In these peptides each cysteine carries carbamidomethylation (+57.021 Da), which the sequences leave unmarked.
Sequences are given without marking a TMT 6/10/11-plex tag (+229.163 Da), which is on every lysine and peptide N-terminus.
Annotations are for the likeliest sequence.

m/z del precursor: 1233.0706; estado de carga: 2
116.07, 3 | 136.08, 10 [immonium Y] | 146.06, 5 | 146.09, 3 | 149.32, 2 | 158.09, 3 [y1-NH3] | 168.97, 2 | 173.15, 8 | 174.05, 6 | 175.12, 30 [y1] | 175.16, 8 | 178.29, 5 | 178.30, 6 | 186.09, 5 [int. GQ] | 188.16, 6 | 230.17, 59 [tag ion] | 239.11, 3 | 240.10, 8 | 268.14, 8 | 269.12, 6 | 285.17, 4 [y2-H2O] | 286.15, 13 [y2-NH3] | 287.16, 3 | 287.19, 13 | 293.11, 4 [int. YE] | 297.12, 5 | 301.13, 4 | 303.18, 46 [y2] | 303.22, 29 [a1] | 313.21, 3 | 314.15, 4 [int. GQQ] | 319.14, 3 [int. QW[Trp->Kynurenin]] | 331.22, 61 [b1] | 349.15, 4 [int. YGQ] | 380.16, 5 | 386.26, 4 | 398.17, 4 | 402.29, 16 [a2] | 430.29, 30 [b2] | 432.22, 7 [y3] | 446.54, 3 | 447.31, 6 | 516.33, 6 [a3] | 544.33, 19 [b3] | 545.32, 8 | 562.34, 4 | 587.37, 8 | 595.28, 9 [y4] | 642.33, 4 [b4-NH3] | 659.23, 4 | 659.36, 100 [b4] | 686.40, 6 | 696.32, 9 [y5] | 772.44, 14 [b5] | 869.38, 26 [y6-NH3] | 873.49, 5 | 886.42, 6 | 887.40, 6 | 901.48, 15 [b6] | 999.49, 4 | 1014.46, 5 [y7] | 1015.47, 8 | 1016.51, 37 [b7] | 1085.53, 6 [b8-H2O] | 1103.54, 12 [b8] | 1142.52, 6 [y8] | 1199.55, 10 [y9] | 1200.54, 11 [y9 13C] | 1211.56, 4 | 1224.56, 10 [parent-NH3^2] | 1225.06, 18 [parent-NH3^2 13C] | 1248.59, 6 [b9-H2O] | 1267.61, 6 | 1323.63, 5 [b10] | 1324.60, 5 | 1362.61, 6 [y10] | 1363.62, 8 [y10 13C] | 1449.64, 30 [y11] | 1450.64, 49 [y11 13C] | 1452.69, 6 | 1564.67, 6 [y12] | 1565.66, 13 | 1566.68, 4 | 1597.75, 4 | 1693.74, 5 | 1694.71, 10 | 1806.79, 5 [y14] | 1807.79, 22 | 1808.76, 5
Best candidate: TVNDLEDSYGQQW[Trp->Kynurenin]TYEQR [90%]
Mods: oxidation to kynurenine on W13; Chemical formula: C103[13C]4H158N27[15N]O39; Calculated mass: 2464.1346 Da; Precursor error: -3.2 ppm; Cleavages seen: 16 of 17; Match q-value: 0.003; Precursor neutral mass: 2464.127 Da; Residues whose order the peaks leave open: Q12-W13

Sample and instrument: The study's record names Homo sapiens and Mus musculus. Cleavage enzyme: trypsin. Ion dissociation was performed by HCD.